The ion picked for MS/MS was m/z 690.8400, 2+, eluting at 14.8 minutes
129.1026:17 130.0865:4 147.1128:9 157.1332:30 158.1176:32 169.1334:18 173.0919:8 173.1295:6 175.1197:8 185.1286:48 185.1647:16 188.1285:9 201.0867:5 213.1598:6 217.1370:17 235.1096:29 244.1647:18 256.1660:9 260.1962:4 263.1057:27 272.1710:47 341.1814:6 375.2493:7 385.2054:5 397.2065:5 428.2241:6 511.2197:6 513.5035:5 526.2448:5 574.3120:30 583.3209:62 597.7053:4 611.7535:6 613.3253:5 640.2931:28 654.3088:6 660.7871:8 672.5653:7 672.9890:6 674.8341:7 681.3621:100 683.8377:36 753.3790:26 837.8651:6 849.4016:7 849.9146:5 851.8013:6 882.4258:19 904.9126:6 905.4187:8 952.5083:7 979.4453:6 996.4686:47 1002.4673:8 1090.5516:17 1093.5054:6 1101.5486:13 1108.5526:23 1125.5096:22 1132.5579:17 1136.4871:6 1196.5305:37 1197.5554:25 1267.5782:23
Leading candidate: IAAENELNQ[Deamidated]SYK
Estimated confidence: fair, 80%
Lower-ranked matches: IAAENELN[Deamidated]QSYK (speculative, 15%)
The doubt is over which residue is modified.
Protein match: Importin-8 (IPO8, O15397)
Assignments for the first candidate: b2 185.13; y8 996.47; y10 1196.53; a2 157.13; y5 640.29; y6 753.38; y11 1267.58; y9 1125.51; y7 882.43; y1-18 129.10; y1 147.11; b3 256.17; y8-17 979.45; y3 397.21; y4 526.24; b4 385.21; y1-17 130.09

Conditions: This sample is of Homo sapiens origin. Experimental condition: run type: fraction series; strain: HEK293; material: cells; fraction: 09. Peptides were generated by digestion with trypsin. Fragment ions were generated by HCD.